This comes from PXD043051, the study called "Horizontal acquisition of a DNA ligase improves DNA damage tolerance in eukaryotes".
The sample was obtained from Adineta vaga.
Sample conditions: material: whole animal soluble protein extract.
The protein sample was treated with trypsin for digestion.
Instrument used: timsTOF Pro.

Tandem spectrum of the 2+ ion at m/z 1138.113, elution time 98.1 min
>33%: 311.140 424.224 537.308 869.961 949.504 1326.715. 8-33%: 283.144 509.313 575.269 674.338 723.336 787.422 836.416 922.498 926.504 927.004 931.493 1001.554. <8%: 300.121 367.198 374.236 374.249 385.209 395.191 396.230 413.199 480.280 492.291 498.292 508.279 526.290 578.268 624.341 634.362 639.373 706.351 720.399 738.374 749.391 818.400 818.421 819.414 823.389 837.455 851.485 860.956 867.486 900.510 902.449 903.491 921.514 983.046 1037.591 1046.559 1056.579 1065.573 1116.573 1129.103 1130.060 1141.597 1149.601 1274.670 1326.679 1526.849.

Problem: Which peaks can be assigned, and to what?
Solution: 283.144 -> a2, 300.121 -> internal PDS, 311.140 -> b2, 396.230 -> a3, 424.224 -> b3, 509.313 -> a4, 537.308 -> b4, 575.269 -> y5, 634.362 -> b5, 674.338 -> y6, 720.399 -> y13^2, 749.391 -> b6, 787.422 -> y7, 836.416 -> b7, 860.956 -> y16-H2O^2, 869.961 -> y16^2, 900.510 -> y8, 921.514 -> a8, 926.504 -> y17^2, 927.004 -> y17^2+i, 931.493 -> b8-H2O, 949.504 -> b8, 983.046 -> y18^2, 1001.554 -> y9, 1046.559 -> b9, 1056.579 -> y19^2, 1116.573 -> y10, 1129.103 -> parent-H2O^2, 1274.670 -> b11, 1326.715 -> y12, 1526.849 -> y14

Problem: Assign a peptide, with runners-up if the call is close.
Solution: YFILPDSLPLDTLLVDDTPK - high, 99%

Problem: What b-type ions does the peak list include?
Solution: b2, b3, b4, b5, b6, b7, b8, b9 and b11.

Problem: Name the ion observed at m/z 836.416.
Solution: The signal at m/z 836.416 is annotated b7: the first 7 residues (YFILPDS), charge 1+.